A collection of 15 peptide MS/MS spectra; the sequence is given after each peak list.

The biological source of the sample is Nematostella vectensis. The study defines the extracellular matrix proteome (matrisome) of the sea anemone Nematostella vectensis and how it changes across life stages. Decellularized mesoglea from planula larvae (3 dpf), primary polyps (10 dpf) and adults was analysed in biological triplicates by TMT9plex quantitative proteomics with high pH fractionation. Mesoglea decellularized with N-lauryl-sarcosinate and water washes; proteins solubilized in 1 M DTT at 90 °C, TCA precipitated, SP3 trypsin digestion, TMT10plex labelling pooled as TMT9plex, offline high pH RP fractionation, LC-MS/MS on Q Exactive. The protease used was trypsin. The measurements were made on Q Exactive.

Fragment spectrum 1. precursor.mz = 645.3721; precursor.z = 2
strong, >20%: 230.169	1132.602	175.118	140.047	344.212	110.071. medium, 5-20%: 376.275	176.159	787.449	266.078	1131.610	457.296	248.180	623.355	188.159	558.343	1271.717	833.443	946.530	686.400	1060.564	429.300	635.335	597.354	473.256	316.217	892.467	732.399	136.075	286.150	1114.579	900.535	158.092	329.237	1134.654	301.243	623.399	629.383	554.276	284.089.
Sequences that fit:
#1 (+229.16)-NLTAGTLSQR (99%)
Fragment assignments: 175.118 [y1] | 732.399 [y7] | 833.443 [y8] | 946.530 [y9] | 344.212 [b1] | 457.296 [b2] | 558.343 [b3] | 629.383 [b4] | 686.400 [b5] | 787.449 [b6] | 900.535 [b7] | 158.092 [y1-NH3] | 286.150 [y2-NH3] | 316.217 [a1] | 429.300 [a2] | 230.169 [tag ion]

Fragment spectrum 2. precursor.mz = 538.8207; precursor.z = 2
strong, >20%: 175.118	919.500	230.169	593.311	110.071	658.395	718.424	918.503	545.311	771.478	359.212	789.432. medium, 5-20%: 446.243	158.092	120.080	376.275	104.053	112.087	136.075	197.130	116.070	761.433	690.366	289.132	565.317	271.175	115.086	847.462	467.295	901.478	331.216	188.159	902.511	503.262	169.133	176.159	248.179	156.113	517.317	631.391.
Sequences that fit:
#1 (+229.16)-ESFPVLR (99%)
Fragment assignments: 175.118 [y1] | 631.391 [y5] | 718.424 [y6] | 359.212 [b1] | 446.243 [b2] | 593.311 [b3] | 690.366 [b4] | 789.432 [b5] | 902.511 [b6] | 158.092 [y1-NH3] | 271.175 [y2-NH3] | 467.295 [y4-NH3] | 331.216 [a1] | 565.317 [a3] | 761.433 [a5] | 169.133 [internal PV-CO] | 197.130 [internal PV] | 112.087 [immonium R-NH3] | 120.080 [immonium F] | 230.169 [tag ion]

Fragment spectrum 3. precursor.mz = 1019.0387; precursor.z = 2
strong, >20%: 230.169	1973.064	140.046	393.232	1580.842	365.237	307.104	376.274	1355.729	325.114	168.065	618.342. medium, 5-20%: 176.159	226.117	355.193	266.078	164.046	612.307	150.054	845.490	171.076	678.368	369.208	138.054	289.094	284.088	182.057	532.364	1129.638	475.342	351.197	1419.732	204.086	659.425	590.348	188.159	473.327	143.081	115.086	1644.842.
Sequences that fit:
#1 (+229.16)-YPQPEGNLGETM(+15.99)VK(+229.16) (90%)
Fragment assignments: 376.274 [y1] | 475.342 [y2] | 1419.732 [y11] | 1644.842 [y13] | 393.232 [b1] | 618.342 [b3] | 659.425 [y4-CH4SO] | 845.490 [y6-CH4SO] | 1129.638 [y9-CH4SO] | 1355.729 [y11-CH4SO] | 1580.842 [y13-CH4SO] | 365.237 [a1] | 590.348 [a3] | 230.169 [tag ion]

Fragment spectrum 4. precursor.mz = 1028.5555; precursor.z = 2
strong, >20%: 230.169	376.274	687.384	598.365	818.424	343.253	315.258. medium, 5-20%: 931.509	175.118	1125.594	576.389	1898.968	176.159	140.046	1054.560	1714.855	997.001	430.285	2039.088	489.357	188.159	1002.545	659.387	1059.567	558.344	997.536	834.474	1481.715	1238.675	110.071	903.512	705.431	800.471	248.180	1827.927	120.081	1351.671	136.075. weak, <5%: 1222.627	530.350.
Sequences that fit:
#1 (+229.16)-ISQEMIAGYEESIK(+229.16) (99%)
Fragment assignments: 376.274 [y1] | 489.357 [y2] | 576.389 [y3] | 705.431 [y4] | 834.474 [y5] | 997.536 [y6] | 1054.560 [y7] | 1125.594 [y8] | 1238.675 [y9] | 343.253 [b1] | 430.285 [b2] | 558.344 [b3] | 687.384 [b4] | 818.424 [b5] | 931.509 [b6] | 1002.545 [b7] | 1059.567 [b8] | 1222.627 [b9] | 1351.671 [b10] | 315.258 [a1] | 530.350 [a3] | 659.387 [a4] | 903.512 [a6] | 136.075 [immonium Y] | 230.169 [tag ion]

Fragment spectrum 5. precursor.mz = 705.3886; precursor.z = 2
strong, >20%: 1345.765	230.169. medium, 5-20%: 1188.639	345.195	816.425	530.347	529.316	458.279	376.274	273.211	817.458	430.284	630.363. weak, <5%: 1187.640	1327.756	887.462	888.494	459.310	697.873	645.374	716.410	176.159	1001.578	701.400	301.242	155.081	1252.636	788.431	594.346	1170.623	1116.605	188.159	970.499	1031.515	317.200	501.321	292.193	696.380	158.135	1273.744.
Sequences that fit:
#1 (+229.16)-DLATADAM(+15.99)K(+229.16) (99%)
Fragment assignments: 376.274 [y1] | 594.346 [y3] | 345.195 [b1] | 458.279 [b2] | 529.316 [b3] | 630.363 [b4] | 701.400 [b5] | 816.425 [b6] | 887.462 [b7] | 459.310 [y2-CH4SO] | 530.347 [y3-CH4SO] | 645.374 [y4-CH4SO] | 716.410 [y5-CH4SO] | 817.458 [y6-CH4SO] | 888.494 [y7-CH4SO] | 1001.578 [y8-CH4SO] | 970.499 [b8-CH4SO] | 317.200 [a1] | 430.284 [a2] | 501.321 [a3] | 788.431 [a6] | 696.380 [precursor-H2O++] | 230.169 [tag ion]

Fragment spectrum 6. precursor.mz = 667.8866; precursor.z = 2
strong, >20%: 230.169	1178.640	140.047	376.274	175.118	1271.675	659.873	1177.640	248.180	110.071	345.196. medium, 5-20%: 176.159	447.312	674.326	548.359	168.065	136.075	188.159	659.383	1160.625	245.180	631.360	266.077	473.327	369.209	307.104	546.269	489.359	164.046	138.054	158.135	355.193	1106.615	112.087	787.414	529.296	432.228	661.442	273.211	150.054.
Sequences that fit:
#1 (+229.16)-DSNQLTAK(+229.16) (99%)
Fragment assignments: 376.274 [y1] | 447.312 [y2] | 548.359 [y3] | 661.442 [y4] | 345.196 [b1] | 432.228 [b2] | 546.269 [b3] | 674.326 [b4] | 787.414 [b5] | 230.169 [tag ion]

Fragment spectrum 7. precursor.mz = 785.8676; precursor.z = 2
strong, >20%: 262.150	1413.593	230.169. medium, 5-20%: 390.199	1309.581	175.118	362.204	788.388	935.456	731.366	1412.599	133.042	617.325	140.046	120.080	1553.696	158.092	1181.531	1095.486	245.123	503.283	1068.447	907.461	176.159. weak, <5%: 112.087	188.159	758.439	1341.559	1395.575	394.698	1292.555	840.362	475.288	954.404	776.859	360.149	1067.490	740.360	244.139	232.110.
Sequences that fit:
#1 (+229.16)-C(+57.02)LNNGFC(+57.02)VDSR (99%)
Fragment assignments: 175.118 [y1] | 262.150 [y2] | 840.362 [y7] | 954.404 [y8] | 1068.447 [y9] | 1181.531 [y10] | 390.199 [b1] | 503.283 [b2] | 617.325 [b3] | 731.366 [b4] | 788.388 [b5] | 935.456 [b6] | 1095.486 [b7] | 1309.581 [b9] | 158.092 [y1-NH3] | 244.139 [y2-H2O] | 245.123 [y2-NH3] | 360.149 [y3-NH3] | 1292.555 [b9-NH3] | 362.204 [a1] | 475.288 [a2] | 907.461 [a6] | 1067.490 [a7] | 776.859 [precursor-H2O++] | 112.087 [immonium R-NH3] | 120.080 [immonium F] | 133.042 [immonium C(cam)] | 230.169 [tag ion]

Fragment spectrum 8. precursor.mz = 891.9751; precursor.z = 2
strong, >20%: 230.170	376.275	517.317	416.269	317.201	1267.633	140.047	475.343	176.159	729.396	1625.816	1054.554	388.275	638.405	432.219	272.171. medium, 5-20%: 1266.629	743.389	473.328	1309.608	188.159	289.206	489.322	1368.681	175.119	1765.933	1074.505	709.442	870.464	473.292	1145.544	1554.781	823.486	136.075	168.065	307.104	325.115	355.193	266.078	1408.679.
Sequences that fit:
#1 (+229.16)-SVTPDC(+57.02)ANAYVK(+229.16) (99%)
Fragment assignments: 376.275 [y1] | 475.343 [y2] | 638.405 [y3] | 709.442 [y4] | 823.486 [y5] | 1054.554 [y7] | 1266.629 [y9] | 317.201 [b1] | 416.269 [b2] | 517.317 [b3] | 729.396 [b5] | 1074.505 [b8] | 1145.544 [b9] | 289.206 [a1] | 388.275 [a2] | 489.322 [a3] | 136.075 [immonium Y] | 230.170 [tag ion]

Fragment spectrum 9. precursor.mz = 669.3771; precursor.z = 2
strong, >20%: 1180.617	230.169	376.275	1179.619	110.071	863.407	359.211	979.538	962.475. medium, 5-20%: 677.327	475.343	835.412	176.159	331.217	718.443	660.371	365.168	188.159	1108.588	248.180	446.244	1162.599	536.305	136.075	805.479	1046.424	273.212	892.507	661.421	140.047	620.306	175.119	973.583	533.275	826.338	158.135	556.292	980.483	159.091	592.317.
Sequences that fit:
#1 (+229.16)-ESSSGWVK(+229.16) (99%)
Fragment assignments: 376.275 [y1] | 475.343 [y2] | 661.421 [y3] | 718.443 [y4] | 805.479 [y5] | 892.507 [y6] | 979.538 [y7] | 359.211 [b1] | 446.244 [b2] | 533.275 [b3] | 620.306 [b4] | 677.327 [b5] | 863.407 [b6] | 962.475 [b7] | 331.217 [a1] | 835.412 [a6] | 660.371 [precursor-H2O++] | 159.091 [immonium W] | 230.169 [tag ion]

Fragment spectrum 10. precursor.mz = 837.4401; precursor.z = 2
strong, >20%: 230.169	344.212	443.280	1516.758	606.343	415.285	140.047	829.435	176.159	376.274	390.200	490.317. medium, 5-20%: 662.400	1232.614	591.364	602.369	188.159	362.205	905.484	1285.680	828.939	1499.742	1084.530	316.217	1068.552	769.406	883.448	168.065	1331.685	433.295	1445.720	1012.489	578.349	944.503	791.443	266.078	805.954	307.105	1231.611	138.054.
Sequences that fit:
#1 (+229.16)-C(+57.02)PVGSPMNPEK(+229.16) (90%)
Fragment assignments: 376.274 [y1] | 602.369 [y3] | 944.503 [y6] | 390.200 [b1] | 829.435 [y5-H2O] | 362.205 [a1] | 828.939 [precursor-NH3++] | 230.169 [tag ion]

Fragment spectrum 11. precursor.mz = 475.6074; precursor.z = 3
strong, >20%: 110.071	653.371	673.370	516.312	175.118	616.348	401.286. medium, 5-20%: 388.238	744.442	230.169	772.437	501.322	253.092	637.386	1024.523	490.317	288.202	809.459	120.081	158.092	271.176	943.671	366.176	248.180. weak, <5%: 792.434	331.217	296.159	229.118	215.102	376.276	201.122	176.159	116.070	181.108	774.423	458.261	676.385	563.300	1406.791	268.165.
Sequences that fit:
#1 (+229.16)-TGIDGVHDILR (99%)
Fragment assignments: 175.118 [y1] | 288.202 [y2] | 401.286 [y3] | 516.312 [y4] | 653.371 [y5] | 809.459 [y7] | 331.217 [b1] | 388.238 [b2] | 501.322 [b3] | 616.348 [b4] | 673.370 [b5] | 772.437 [b6] | 1024.523 [b8] | 158.092 [y1-NH3] | 271.176 [y2-NH3] | 792.434 [y7-NH3] | 744.442 [a6] | 201.122 [internal ID-CO] | 229.118 [internal ID] | 253.092 [internal HD] | 366.176 [internal HDI] | 110.071 [immonium H] | 230.169 [tag ion]

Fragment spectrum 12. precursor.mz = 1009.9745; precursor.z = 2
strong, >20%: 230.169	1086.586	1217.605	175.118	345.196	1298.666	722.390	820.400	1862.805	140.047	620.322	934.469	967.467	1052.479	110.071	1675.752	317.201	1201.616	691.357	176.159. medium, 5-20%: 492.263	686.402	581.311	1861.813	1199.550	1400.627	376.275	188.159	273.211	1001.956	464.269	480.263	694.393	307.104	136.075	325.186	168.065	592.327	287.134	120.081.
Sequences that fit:
#1 (+229.16)-DFQAEFPVQC(+57.02)TYER (99%)
Fragment assignments: 175.118 [y1] | 1052.479 [y8] | 1199.550 [y9] | 345.196 [b1] | 492.263 [b2] | 620.322 [b3] | 691.357 [b4] | 820.400 [b5] | 967.467 [b6] | 287.134 [y2-NH3] | 317.201 [a1] | 464.269 [a2] | 592.327 [a3] | 325.186 [internal PVQ] | 120.081 [immonium F] | 136.075 [immonium Y] | 230.169 [tag ion]

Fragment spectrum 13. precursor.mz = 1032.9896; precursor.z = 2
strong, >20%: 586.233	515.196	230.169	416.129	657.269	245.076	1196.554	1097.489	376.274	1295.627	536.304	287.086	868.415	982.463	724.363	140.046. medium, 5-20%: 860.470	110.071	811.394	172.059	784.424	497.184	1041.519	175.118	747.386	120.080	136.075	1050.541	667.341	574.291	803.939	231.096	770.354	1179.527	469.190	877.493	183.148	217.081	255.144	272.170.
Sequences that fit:
#1 (+42.01)-EDEVAALVVDNGSGMC(+57.02)K(+229.16) (99%)
Fragment assignments: 376.274 [y1] | 536.304 [y2] | 667.341 [y3] | 724.363 [y4] | 811.394 [y5] | 868.415 [y6] | 982.463 [y7] | 1097.489 [y8] | 1196.554 [y9] | 1295.627 [y10] | 172.059 [b1] | 287.086 [b2] | 416.129 [b3] | 515.196 [b4] | 586.233 [b5] | 657.269 [b6] | 770.354 [b7] | 1179.527 [y9-NH3] | 497.184 [b4-H2O] | 217.081 [internal DE-CO] | 245.076 [internal DE] | 230.169 [tag ion]

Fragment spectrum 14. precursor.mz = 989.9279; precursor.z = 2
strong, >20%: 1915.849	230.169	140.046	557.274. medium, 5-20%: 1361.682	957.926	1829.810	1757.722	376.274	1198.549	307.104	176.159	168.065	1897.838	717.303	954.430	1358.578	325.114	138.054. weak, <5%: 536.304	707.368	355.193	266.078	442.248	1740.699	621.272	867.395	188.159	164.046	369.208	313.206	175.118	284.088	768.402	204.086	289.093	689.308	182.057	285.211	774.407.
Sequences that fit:
#1 (+229.16)-M(+15.99)EDC(+57.02)PFSC(+57.02)GNC(+57.02)K(+229.16) (90%)
Fragment assignments: 376.274 [y1] | 536.304 [y2] | 707.368 [y4] | 867.395 [y5] | 954.430 [y6] | 1198.549 [y8] | 1358.578 [y9] | 621.272 [b3] | 442.248 [b2-CH4SO] | 557.274 [b3-CH4SO] | 717.303 [b4-CH4SO] | 957.926 [precursor-CH4SO++] | 230.169 [tag ion]

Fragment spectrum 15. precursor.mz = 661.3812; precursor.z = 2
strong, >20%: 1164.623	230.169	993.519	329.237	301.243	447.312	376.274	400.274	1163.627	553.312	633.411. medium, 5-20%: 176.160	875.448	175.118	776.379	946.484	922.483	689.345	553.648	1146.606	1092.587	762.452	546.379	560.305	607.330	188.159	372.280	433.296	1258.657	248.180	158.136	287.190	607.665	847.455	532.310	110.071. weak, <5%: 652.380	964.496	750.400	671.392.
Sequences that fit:
#1 (+229.16)-VAC(+57.02)ESVAK(+229.16) (99%)
Fragment assignments: 376.274 [y1] | 447.312 [y2] | 546.379 [y3] | 633.411 [y4] | 762.452 [y5] | 922.483 [y6] | 993.519 [y7] | 329.237 [b1] | 400.274 [b2] | 560.305 [b3] | 689.345 [b4] | 776.379 [b5] | 875.448 [b6] | 946.484 [b7] | 301.243 [a1] | 372.280 [a2] | 532.310 [a3] | 847.455 [a6] | 230.169 [tag ion]